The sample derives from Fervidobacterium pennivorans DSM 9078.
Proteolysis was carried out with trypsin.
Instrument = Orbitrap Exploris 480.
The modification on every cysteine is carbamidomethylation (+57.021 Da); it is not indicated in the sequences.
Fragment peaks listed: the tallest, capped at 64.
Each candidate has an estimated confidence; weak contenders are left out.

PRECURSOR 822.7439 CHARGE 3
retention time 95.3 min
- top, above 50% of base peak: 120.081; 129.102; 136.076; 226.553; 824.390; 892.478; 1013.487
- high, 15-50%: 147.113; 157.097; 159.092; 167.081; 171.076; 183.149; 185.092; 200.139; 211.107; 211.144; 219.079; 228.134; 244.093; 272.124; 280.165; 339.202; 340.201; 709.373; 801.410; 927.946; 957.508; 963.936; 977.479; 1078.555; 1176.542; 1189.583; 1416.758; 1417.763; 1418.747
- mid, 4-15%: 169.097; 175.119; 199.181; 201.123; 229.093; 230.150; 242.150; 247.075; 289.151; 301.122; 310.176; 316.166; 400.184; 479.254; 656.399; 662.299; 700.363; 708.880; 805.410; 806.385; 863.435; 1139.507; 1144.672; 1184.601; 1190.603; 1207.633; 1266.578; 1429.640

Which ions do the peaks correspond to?
129.102 a2 | 1013.487 y9 | 136.076 immonium Y | 977.479 y17^2 | 801.410 y7 | 157.097 b2 | 272.124 b3 | 1176.542 y10 | 927.946 y16^2 | 700.363 y6 | 400.184 b4 | 175.119 y1

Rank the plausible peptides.
VGDQIVEAILN(deam)HYPDTPIDEAR
Estimated probability: 0.90